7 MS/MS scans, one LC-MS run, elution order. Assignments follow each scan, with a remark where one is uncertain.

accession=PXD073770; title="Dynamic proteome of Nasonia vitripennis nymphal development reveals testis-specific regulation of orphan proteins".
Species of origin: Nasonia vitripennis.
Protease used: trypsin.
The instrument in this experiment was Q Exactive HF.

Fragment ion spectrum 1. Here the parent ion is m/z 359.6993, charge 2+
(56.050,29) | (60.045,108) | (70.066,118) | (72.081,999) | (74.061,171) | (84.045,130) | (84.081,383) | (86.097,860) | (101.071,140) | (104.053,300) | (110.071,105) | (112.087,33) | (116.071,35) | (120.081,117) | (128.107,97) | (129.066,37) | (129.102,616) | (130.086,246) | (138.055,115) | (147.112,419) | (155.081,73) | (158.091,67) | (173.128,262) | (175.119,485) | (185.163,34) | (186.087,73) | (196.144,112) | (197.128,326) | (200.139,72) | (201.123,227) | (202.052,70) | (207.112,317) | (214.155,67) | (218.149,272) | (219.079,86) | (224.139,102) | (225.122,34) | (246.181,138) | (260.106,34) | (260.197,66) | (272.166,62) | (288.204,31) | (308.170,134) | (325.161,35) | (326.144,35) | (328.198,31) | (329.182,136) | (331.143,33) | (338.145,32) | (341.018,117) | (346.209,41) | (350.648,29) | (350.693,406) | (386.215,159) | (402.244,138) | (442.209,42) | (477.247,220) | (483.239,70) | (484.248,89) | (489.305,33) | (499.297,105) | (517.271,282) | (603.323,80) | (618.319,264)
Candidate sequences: not identified

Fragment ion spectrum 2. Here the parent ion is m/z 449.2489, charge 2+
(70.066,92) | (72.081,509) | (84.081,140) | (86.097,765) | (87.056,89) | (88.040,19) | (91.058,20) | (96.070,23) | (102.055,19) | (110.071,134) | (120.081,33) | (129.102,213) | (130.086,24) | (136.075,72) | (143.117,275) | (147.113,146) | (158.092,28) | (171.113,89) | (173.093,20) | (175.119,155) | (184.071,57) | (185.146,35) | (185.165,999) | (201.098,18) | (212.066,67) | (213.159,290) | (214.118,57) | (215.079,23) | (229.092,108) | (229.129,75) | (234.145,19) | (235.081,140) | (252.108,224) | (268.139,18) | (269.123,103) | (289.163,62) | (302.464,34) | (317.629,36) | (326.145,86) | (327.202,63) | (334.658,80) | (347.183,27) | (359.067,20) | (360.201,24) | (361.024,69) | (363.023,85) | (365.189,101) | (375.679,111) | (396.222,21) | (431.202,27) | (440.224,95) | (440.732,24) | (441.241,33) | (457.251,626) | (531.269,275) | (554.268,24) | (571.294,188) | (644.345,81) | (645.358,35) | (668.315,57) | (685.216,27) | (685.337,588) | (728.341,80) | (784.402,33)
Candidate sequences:
- LVNNPANR 95%
Matched intensity: 64%
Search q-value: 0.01
Source protein: Chitinase (A0A7M7QHC3)
Ion assignments:
ion	m/z
a2	185.17
immonium L/I	86.10
y4	457.25
y6	685.34
immonium V	72.08
b2	213.16
y5	571.29
y1	175.12
NN internal	229.09
y4-NH3	440.22
immonium P	70.07
immonium N	87.06
NNP internal	326.15
y6-NH3(2+)	334.66
y4(2+)	229.13
b3	327.20
y2	289.16
VN internal	214.12
y6-NH3	668.32
y7	784.40
b4	441.24
y1-NH3	158.09
p-NH3(2+)	440.73
y3	360.20
y5-NH3	554.27
NN-CO internal	201.10

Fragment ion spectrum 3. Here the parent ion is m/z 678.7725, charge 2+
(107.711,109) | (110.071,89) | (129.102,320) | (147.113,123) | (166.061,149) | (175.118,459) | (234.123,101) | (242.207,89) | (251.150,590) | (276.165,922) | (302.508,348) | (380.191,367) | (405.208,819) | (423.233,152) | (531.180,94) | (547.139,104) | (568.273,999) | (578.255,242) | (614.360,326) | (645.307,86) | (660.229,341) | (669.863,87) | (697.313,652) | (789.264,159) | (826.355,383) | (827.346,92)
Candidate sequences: no confident match

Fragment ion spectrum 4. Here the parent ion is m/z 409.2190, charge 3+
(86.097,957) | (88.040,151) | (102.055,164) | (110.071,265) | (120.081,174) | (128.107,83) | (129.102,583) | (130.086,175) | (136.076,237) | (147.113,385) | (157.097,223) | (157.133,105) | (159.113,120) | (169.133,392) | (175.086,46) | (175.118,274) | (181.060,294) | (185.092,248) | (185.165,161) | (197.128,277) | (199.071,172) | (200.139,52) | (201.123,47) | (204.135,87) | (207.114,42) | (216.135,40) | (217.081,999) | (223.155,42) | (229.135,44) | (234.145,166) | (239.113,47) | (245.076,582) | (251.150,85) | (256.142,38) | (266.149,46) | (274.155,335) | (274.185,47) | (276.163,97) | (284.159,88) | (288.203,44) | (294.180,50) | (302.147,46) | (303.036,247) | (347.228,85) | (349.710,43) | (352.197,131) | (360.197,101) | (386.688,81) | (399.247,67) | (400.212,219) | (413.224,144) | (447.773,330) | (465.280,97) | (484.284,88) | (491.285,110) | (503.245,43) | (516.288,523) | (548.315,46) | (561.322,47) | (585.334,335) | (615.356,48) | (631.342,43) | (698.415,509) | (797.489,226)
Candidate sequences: no reliable match

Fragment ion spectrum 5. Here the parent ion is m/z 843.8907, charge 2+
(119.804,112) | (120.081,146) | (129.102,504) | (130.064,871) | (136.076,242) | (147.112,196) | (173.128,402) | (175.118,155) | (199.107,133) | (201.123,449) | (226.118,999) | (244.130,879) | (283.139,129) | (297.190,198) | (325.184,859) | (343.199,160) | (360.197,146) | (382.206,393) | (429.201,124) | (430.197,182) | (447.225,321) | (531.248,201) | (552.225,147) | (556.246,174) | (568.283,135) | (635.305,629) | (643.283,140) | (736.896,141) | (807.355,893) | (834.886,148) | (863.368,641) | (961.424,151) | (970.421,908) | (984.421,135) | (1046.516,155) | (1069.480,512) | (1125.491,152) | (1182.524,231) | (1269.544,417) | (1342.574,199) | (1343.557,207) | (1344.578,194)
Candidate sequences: none found

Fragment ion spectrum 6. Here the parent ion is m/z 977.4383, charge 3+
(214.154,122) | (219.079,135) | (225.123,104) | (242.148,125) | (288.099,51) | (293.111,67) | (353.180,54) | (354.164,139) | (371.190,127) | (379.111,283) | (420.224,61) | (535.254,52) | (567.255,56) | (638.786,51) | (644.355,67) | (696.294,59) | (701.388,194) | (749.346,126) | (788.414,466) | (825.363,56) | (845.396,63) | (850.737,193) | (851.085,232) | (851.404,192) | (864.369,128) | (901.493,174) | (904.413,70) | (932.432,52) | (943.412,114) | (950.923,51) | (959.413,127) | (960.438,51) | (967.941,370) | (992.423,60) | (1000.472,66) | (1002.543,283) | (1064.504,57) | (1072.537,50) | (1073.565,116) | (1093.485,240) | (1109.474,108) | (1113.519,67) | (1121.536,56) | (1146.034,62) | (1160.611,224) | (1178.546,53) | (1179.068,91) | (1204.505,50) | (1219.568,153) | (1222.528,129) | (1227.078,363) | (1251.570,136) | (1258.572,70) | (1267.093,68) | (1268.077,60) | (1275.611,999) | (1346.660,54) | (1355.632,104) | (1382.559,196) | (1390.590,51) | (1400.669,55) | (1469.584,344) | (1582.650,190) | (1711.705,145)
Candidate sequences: none found

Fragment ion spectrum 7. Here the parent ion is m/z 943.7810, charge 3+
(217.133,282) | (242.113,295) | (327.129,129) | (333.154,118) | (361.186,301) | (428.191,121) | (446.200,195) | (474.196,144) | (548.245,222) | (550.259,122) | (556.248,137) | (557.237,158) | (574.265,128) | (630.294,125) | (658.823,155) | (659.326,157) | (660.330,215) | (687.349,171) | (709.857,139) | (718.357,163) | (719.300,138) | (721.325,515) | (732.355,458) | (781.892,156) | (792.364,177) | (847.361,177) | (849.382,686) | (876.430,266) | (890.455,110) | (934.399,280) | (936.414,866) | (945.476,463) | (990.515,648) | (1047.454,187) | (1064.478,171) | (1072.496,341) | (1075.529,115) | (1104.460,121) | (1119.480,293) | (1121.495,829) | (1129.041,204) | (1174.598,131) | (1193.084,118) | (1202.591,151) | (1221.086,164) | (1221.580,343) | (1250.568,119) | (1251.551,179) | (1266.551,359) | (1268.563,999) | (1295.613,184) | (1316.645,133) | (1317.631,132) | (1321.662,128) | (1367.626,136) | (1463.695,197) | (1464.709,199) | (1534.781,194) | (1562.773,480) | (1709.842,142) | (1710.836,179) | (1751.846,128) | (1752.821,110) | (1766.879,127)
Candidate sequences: unidentified